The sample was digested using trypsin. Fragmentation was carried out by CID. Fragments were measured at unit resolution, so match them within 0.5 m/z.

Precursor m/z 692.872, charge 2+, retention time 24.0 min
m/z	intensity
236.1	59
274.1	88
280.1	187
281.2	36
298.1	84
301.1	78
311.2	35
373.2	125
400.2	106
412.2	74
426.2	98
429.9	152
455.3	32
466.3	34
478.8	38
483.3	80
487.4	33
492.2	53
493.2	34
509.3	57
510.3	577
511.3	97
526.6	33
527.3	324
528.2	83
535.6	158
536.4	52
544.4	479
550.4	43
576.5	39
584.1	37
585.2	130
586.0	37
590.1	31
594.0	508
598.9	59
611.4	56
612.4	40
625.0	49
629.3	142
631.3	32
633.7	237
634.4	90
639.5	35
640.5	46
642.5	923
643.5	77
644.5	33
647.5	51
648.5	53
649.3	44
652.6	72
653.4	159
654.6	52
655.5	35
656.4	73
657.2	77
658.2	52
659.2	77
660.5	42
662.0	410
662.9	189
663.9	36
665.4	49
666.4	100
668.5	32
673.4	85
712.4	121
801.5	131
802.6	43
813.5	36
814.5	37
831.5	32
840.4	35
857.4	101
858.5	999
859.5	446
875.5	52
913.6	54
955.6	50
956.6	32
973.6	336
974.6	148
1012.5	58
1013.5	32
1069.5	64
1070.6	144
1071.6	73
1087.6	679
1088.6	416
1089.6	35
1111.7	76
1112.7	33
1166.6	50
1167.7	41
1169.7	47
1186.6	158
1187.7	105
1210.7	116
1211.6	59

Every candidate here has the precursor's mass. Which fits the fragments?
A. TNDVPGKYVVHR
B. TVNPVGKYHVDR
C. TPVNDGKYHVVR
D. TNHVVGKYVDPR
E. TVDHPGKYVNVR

It is C, TPVNDGKYHVVR. How many b and y ions does each candidate match? 17 for A, 11 for B, 23 for C, 5 for D and 8 for E.

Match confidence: 0.99
Fragment assignments:
ion	m/z
y7+	858.5
y11++	642.5
y9+	1087.6
y4+	510.3
y10++	594.0
y9++	544.4
y7+ isotope	859.5
y9+ isotope	1088.6
y8+	973.6
b5+	527.3
b3-H2O+	280.1
y10+	1186.6
y7++	429.9
y8+ isotope	974.6
y9-NH3+	1070.6
y6+	801.5
y3+	373.2
b7+	712.4
b11+	1210.7
y10+ isotope	1187.7
b8-H2O+	857.4
y4+ isotope	511.3
y2+	274.1
y5+	673.4
b3+	298.1
b5+ isotope	528.2
b10+	1111.7
b4+	412.2
y5-NH3+	656.4
y9-NH3+ isotope	1071.6
y9-H2O+	1069.5
b11+ isotope	1211.6
b9+	1012.5
b5-H2O+	509.3
b8+	875.5
y8-H2O+	955.6
y10-NH3+	1169.7
y6+ isotope	802.6
b10+ isotope	1112.7
b9+ isotope	1013.5